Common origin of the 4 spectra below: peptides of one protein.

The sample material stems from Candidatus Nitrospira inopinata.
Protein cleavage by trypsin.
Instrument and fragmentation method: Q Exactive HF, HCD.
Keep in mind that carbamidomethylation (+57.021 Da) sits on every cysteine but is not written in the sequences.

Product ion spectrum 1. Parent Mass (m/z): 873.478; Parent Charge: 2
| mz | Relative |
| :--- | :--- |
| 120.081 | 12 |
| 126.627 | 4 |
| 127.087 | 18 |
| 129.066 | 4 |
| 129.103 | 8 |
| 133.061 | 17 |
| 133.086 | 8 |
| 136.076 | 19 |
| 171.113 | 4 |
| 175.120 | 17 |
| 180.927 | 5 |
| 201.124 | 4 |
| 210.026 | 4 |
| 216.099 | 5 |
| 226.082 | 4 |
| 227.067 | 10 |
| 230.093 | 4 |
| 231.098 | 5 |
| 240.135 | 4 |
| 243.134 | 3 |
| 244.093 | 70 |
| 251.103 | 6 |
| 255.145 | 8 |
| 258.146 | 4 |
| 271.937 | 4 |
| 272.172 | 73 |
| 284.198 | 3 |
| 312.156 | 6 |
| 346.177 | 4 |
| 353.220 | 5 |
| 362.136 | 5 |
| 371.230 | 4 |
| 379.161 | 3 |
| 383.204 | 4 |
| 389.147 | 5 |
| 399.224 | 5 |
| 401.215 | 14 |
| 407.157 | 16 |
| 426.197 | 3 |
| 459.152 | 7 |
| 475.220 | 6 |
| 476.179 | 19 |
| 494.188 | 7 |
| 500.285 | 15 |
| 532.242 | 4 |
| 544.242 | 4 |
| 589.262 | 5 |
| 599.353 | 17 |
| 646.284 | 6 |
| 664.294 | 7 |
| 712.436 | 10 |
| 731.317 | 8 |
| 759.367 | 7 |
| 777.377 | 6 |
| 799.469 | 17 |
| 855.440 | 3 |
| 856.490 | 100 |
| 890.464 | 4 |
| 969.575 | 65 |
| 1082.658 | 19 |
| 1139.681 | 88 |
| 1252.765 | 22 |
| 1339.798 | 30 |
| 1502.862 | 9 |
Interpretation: DQYSLGLLGSLVVEPR (99%)
Fragment matches: 136.076 immonium Y, 171.113 int. LG, 175.120 y1, 201.124 int. SL, 216.099 a2, 226.082 b2-H2O, 227.067 b2-NH3, 240.135 int. SLG-H2O, 244.093 b2, 251.103 int. YS, 255.145 y2-NH3, 258.146 int. SLG, 272.172 y2, 284.198 int. LGL, 371.230 int. SLGL, 379.161 a3, 383.204 y3-H2O, 389.147 b3-H2O, 401.215 y3, 407.157 b3, 476.179 b4-H2O, 494.188 b4, 500.285 y4, 589.262 b5-H2O, 599.353 y5, 646.284 b6-H2O, 664.294 b6, 712.436 y6, 759.367 b7-H2O, 777.377 b7, 799.469 y7, 856.490 y8, 890.464 b8, 969.575 y9, 1082.658 y10, 1139.681 y11, 1252.765 y12, 1339.798 y13, 1502.862 y14

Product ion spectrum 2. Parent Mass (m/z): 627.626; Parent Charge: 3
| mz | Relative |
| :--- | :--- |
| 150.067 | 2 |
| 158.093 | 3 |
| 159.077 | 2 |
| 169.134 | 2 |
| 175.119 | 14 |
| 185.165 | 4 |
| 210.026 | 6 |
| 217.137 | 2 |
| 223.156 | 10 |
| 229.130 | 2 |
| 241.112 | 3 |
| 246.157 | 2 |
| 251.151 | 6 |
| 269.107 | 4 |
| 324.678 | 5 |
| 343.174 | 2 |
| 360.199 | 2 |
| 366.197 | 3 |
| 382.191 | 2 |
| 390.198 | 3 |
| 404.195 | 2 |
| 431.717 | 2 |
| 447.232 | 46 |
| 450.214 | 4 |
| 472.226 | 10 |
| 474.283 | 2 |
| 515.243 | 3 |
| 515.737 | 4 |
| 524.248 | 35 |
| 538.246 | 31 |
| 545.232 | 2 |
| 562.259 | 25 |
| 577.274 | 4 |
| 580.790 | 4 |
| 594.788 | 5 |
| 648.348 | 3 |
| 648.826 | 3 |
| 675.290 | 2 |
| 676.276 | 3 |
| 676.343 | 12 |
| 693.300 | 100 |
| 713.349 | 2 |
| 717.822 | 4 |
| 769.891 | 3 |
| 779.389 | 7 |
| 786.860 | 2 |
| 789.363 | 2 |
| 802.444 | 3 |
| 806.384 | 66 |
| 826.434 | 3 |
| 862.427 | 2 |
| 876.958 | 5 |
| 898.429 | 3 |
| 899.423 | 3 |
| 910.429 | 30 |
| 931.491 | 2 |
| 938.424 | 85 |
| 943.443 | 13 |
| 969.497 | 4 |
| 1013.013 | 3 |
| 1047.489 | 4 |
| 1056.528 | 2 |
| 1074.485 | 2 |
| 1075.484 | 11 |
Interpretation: GSFREVMMHIMDSNAR (99%)
Fragment matches: 158.093 y1-NH3, 175.119 y1, 223.156 int. HI-CO, 229.130 y2-NH3, 241.112 int. MH-CO, 246.157 y2, 251.151 int. HI, 269.107 int. MH, 343.174 y3-NH3, 360.199 y3, 382.191 int. MHI, 404.195 b7(2+), 447.232 y4, 472.226 y8(2+), 538.246 b9(2+), 545.232 y5-NH3, 562.259 y5, 577.274 b5, 594.788 b10(2+), 648.348 a6, 675.290 y6-H2O, 676.276 y6-NH3, 676.343 b6, 693.300 y6, 717.822 b12(2+), 786.860 y13-NH3(2+), 806.384 y7, 910.429 a8, 938.424 b8, 943.443 y8, 1047.489 a9, 1074.485 y9, 1075.484 b9

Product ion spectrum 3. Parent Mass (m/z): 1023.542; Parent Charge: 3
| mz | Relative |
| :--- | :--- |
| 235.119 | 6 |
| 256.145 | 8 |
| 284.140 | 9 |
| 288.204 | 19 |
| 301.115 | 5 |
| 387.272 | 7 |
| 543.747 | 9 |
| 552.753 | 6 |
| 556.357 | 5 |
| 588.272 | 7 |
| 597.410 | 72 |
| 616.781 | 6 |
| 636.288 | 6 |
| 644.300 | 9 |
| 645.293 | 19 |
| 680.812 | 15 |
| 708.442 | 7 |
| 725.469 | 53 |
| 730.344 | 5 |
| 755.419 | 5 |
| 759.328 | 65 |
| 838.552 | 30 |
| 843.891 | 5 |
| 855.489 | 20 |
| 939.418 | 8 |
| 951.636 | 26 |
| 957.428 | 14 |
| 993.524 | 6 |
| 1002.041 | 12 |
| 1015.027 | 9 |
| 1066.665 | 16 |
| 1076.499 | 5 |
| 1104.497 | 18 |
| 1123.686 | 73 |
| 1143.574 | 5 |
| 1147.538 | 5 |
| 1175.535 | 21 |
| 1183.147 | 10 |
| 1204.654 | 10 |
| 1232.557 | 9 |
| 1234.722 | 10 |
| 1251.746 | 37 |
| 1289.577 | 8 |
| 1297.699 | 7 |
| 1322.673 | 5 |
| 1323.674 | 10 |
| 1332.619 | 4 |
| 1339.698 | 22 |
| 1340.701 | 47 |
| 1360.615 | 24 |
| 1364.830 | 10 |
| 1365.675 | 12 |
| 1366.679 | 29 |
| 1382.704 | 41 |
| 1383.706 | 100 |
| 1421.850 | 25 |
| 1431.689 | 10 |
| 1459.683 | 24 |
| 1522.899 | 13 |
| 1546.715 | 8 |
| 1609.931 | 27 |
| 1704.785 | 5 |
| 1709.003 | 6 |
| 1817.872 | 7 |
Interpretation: AARESEDPTFAGGAVSTGLQGDLIQPLVIR (99%)
Fragment matches: 288.204 y2, 301.115 int. QGD, 387.272 y3, 543.747 b10-H2O(2+), 552.753 b10(2+), 588.272 b11(2+), 597.410 y5, 616.781 b12(2+), 636.288 b13-H2O(2+), 644.300 b6, 645.293 b13(2+), 680.812 b14(2+), 708.442 y6-NH3, 725.469 y6, 730.344 b15(2+), 759.328 b7, 838.552 y7, 843.891 b18-H2O(2+), 939.418 b9-H2O, 951.636 y8, 957.428 b9, 1066.665 y9, 1076.499 a10, 1104.497 b10, 1123.686 y10, 1147.538 a11, 1175.535 b11, 1204.654 y24-NH3(2+), 1232.557 b12, 1234.722 y11-NH3, 1251.746 y11, 1289.577 b13, 1332.619 a14, 1360.615 b14, 1364.830 y12, 1382.704 b28-NH3(2+), 1421.850 y13, 1431.689 a15, 1459.683 b15, 1522.899 y14, 1546.715 b16, 1609.931 y15, 1704.785 b18, 1709.003 y16, 1817.872 b19

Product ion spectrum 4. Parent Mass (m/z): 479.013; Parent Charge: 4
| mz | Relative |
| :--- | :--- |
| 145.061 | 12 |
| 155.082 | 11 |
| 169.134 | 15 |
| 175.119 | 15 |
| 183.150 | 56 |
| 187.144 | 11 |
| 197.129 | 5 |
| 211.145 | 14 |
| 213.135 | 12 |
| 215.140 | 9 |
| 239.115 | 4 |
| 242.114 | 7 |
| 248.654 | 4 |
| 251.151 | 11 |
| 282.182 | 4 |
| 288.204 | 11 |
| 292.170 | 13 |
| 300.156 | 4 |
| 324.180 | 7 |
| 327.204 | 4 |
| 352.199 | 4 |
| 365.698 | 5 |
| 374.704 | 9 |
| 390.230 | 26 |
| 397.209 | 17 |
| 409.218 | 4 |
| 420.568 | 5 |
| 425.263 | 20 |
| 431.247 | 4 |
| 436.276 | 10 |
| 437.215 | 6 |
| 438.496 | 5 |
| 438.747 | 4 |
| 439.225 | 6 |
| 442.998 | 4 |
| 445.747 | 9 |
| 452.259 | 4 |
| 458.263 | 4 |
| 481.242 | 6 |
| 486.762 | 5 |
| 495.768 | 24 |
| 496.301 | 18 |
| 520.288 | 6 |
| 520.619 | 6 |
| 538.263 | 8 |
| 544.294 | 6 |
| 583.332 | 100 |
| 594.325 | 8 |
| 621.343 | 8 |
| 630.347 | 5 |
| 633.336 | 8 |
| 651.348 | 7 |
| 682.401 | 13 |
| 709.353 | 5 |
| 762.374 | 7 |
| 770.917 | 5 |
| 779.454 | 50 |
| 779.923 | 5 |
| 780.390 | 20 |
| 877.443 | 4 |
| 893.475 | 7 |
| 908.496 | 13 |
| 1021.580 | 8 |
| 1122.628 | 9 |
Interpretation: SGPIADIHTLEPVSAHIR (99%)
Fragment matches: 145.061 b2, 155.082 int. GP, 169.134 int. PV-CO, 175.119 y1, 183.150 int. PI-CO, 187.144 int. TL-CO, 197.129 int. PV, 211.145 int. PI, 213.135 y3(2+), 215.140 int. TL, 239.115 int. HT, 242.114 b3, 248.654 y4(2+), 251.151 int. IH, 282.182 int. PIA, 288.204 y2, 292.170 y5(2+), 300.156 int. IAD, 352.199 int. IHT, 390.230 y7(2+), 397.209 int. PIAD, 409.218 int. SAHI, 420.568 y11(3+), 425.263 y3, 437.215 int. ADIH, 442.998 y16(4+), 445.747 y8-H2O(2+), 458.263 y12(3+), 481.242 int. HTLE, 496.301 y4, 520.288 y14(3+), 520.619 y14(3+) 13C, 583.332 y5, 621.343 y11-H2O(2+), 630.347 y11(2+), 682.401 y6, 770.917 y14-H2O(2+), 779.454 y7, 779.923 y14(2+), 908.496 y8, 1021.580 y9, 1122.628 y10

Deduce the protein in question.
Plastocyanin-like domain-containing protein (NITINOP_0723, A0A0S4KVS0).